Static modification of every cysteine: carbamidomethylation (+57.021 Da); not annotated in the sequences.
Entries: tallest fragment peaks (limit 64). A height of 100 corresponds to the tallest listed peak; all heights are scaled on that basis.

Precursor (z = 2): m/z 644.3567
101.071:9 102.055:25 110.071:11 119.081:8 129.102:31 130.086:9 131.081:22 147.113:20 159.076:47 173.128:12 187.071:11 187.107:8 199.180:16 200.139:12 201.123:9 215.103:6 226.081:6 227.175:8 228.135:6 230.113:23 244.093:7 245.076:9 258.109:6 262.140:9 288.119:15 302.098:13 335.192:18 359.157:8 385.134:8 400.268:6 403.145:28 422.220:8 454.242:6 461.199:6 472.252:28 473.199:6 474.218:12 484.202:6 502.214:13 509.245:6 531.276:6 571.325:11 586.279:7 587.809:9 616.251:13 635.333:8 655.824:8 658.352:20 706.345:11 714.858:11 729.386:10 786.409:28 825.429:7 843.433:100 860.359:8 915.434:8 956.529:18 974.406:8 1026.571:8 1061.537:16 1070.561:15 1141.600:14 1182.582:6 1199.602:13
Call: LLAQRPEFADK, probability 90%
Chemical formula: C58H94N16O17; Precursor error: +0.4 ppm; Bond coverage: 5 of 10; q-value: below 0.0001; Measured neutral mass: 1286.699 Da; Order not fixed by the main ion series: A3-R5, P6-A9
Ions assigned: 129.102 -> y1-18; 102.055 -> immonium E; 147.113 -> y1; 1061.537 -> y9; 199.180 -> a2; 1141.600 -> b10; 706.345 -> y6; 587.809 -> y10(2+); 101.071 -> immonium Q; 130.086 -> y1-17; 262.140 -> y2; 1026.571 -> b9; 227.175 -> b2; 531.276 -> y9(2+)

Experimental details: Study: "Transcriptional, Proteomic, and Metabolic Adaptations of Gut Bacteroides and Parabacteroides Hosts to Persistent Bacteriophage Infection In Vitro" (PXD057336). Pellets and lyophilized supernatants were lysed in SDS/TEAB, reduced with DTT, alkylated with IAA and trypsin-digested on S-Trap columns. 1D nanoLC-MS/MS ran on a 75 cm C18 column with a 140 min gradient on an Orbitrap Exploris 480, top-15 DDA. Protein cleavage by trypsin. The mass spectrometer used was Orbitrap Exploris 480, with HCD as the fragmentation method.